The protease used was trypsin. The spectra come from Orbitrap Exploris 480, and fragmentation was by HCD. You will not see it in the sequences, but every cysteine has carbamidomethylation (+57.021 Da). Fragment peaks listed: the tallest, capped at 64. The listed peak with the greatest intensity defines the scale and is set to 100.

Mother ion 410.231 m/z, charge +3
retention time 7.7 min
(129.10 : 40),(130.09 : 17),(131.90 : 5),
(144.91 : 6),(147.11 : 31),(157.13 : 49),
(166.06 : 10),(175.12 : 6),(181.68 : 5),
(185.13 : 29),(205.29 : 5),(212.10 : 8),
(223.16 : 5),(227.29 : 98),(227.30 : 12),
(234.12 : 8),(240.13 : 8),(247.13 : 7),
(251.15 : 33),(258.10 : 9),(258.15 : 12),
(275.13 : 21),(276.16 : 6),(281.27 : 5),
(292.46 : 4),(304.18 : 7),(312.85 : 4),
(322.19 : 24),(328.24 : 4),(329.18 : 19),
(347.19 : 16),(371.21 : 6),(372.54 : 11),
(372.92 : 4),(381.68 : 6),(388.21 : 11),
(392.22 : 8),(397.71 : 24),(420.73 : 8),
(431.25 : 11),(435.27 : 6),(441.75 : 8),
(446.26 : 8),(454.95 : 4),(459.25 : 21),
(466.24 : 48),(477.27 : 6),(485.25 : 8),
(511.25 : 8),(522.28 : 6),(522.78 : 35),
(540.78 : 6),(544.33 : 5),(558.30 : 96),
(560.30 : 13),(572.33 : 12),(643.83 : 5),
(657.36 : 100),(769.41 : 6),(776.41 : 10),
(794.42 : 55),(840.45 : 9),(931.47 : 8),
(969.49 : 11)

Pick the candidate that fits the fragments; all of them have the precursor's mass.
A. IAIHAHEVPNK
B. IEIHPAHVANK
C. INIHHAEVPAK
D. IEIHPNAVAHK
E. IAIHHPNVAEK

E
Counting the matched b and y ions gives 10 for A, 2 for B, 2 for C, 3 for D and 19 for E.

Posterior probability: 0.99
Labelled peaks: 147.11 = y1, 276.16 = y2, 347.19 = y3, 446.26 = y4, 560.30 = y5, 657.36 = y6, 329.18 = y6²⁺, 794.42 = y7, 397.71 = y7²⁺, 931.47 = y8, 466.24 = y8²⁺, 522.78 = y9²⁺, 558.30 = y10²⁺, 372.54 = y10³⁺, 185.13 = b2, 435.27 = b4, 572.33 = b5, 392.22 = b7²⁺, 441.75 = b8²⁺, 477.27 = b9²⁺, 129.10 = y1-H2O, 130.09 = y1-NH3, 258.15 = y2-H2O, 776.41 = y7-H2O, 157.13 = a2, 544.33 = a5, 212.10 = internal-PN, 223.16 = internal-IH-CO, 247.13 = internal-HH-CO, 251.15 = internal-IH, 275.13 = internal-HH, 322.19 = internal-AIH, 388.21 = internal-IHH, 459.25 = internal-AIHH, 511.25 = internal-PNVAE